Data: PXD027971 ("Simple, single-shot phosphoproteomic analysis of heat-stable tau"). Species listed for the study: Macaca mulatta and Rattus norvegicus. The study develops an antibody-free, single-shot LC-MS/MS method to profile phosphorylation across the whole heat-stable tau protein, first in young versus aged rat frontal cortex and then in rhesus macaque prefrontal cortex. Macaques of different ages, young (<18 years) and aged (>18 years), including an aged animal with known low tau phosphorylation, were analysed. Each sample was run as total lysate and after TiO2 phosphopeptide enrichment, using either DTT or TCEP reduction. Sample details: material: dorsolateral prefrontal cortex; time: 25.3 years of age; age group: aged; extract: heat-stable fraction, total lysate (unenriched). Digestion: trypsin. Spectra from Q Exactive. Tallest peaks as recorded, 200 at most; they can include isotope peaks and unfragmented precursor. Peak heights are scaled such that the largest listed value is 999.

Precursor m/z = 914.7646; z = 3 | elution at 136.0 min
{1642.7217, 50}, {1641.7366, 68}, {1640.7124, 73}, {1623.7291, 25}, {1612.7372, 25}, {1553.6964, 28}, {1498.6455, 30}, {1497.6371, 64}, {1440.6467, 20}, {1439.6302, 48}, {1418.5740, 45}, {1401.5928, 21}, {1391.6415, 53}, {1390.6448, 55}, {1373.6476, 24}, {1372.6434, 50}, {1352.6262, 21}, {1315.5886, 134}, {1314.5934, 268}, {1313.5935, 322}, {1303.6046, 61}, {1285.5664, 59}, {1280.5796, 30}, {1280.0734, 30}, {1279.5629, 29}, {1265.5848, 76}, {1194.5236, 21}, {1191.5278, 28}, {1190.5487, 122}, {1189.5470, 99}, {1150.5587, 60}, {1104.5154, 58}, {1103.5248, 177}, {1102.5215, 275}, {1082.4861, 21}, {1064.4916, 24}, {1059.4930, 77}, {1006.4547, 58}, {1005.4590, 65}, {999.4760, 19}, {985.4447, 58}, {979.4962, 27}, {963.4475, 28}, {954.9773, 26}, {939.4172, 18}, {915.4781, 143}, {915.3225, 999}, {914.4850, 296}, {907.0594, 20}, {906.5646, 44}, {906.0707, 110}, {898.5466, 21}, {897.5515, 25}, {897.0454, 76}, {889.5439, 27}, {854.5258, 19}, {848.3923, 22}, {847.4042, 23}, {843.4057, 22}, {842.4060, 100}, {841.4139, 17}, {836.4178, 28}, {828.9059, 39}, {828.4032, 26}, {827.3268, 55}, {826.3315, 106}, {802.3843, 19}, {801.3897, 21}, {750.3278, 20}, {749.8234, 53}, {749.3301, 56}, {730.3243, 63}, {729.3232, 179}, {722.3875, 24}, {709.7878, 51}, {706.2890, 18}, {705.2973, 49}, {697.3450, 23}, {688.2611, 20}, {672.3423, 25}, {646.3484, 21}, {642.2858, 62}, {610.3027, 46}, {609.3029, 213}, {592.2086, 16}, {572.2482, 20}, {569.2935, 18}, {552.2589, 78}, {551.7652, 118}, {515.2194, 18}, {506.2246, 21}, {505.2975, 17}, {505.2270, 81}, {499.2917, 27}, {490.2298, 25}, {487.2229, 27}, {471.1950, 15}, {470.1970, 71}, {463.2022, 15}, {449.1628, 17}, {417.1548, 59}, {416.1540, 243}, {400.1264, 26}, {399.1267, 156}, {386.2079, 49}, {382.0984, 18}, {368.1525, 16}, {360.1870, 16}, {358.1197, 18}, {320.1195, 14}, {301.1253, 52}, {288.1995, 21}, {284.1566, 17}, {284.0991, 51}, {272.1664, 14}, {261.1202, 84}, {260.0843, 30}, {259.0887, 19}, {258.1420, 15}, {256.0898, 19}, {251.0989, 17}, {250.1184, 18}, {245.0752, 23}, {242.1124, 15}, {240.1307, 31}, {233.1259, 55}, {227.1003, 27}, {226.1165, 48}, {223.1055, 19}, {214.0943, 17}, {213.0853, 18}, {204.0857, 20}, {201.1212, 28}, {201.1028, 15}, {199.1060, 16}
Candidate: AIYDIDRPDMISYSPYISHSAGDR
P(correct): 0.99
Modifications: none
Calculated monoisotopic mass: 2741.2755 Da
Precursor mass error: -1.3 ppm
Backbone bonds with an ion: 13 of 23
Measured neutral mass: 2741.272 Da
Order not shown by the fragments: A1-I2, Y3-R7, P8-D9, S20-R24
Explained peaks:
- 487.2229: y5-H2O
- 505.2270: y5
- 551.7652: y10²⁺
- 642.2858: y6
- 729.3232: y7
- 730.3243: y7 isotope
- 842.4060: y8
- 843.4057: y8 isotope
- 847.4042: b7
- 939.4172: y17-H2O²⁺
- 1005.4590: y9
- 1006.4547: y9 isotope
- 1059.4930: b9
- 1102.5215: y10
- 1103.5248: y10 isotope
- 1189.5470: y11
- 1190.5487: b10
- 1279.5629: y22²⁺
- 1280.0734: y22²⁺ isotope
- 1280.5796: y22²⁺ 2nd isotope
- 1303.6046: b11
- 1352.6262: y12
- 1372.6434: b12-H2O
- 1373.6476: b12-H2O isotope
- 1390.6448: b12
- 1391.6415: b12 isotope
- 1439.6302: y13
- 1553.6964: b13
- 1612.7372: a14
- 1623.7291: b14-NH3
- 1640.7124: b14